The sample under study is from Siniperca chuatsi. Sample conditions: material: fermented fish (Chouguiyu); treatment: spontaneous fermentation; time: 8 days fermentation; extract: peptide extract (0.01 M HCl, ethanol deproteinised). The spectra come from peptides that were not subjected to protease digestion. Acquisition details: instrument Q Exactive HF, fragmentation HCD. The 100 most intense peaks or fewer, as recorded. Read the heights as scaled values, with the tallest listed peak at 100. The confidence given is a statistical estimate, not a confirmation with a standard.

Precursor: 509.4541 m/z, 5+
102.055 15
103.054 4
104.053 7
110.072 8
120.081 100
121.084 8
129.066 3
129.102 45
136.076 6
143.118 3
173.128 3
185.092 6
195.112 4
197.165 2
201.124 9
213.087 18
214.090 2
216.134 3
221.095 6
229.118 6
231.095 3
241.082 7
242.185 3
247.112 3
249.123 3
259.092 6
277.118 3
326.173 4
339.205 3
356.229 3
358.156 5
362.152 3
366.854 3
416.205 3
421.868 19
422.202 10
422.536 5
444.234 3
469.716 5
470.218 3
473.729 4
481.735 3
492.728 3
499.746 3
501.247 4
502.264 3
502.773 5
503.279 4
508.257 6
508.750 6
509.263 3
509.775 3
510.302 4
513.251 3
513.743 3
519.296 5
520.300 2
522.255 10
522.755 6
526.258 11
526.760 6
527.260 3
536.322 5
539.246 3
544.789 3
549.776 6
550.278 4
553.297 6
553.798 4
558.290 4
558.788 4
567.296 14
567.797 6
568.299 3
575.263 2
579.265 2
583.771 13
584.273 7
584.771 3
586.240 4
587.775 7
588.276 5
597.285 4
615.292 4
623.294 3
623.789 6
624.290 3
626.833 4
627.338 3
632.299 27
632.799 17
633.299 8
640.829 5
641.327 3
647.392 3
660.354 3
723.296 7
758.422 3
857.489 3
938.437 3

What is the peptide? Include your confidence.
KLNYKVEEEFPDLSKHNNHMA
P(correct): 0.99

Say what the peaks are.
* 221.095 = y2
* 358.156 = y3
* 586.240 = y5
* 723.296 = y6
* 362.152 = y6^2
* 469.716 = y8^2
* 526.258 = y9^2
* 583.771 = y10^2
* 632.299 = y11^2
* 421.868 = y11^3
* 242.185 = b2
* 356.229 = b3
* 519.296 = b4
* 647.392 = b5
* 502.773 = b8^2
* 567.296 = b9^2
* 640.829 = b10^2
* 575.263 = y10-NH3^2
* 623.294 = y11-H2O^2
* 623.789 = y11-NH3^2
* 339.205 = b3-NH3
* 502.264 = b4-NH3
* 857.489 = b7-H2O
* 558.290 = b9-H2O^2
* 558.788 = b9-NH3^2
* 173.128 = int(LS-CO)
* 185.092 = int(PD-CO)
* 201.124 = int(LS)
* 213.087 = int(PD)
* 216.134 = int(SK)
* 229.118 = int(VE)
* 231.095 = int(EE-CO)
* 241.082 = int(EE-H2O)
* 249.123 = int(EF-CO)
* 259.092 = int(EE)
* 277.118 = int(EF)
* 326.173 = int(PDL)
* 102.055 = immonium E
* 104.053 = immonium M
* 110.072 = immonium H
* 120.081 = immonium F
* 136.076 = immonium Y
* 121.084 = immonium F isotope
* 214.090 = int(PD) isotope
* 422.202 = y11^3 isotope
* 422.536 = y11^3 2nd isotope
* 470.218 = y8^2 isotope
* 503.279 = b8^2 isotope
* 520.300 = b4 isotope
* 526.760 = y9^2 isotope
* 527.260 = y9^2 2nd isotope
* 567.797 = b9^2 isotope
* 568.299 = b9^2 2nd isotope
* 584.273 = y10^2 isotope
* 584.771 = y10^2 2nd isotope
* 624.290 = y11-NH3^2 isotope
* 632.799 = y11^2 isotope
* 633.299 = y11^2 2nd isotope
* 641.327 = b10^2 isotope

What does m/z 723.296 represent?
m/z 723.296 corresponds to y6, i.e. the last 6 residues (HNNHMA), charge 1+.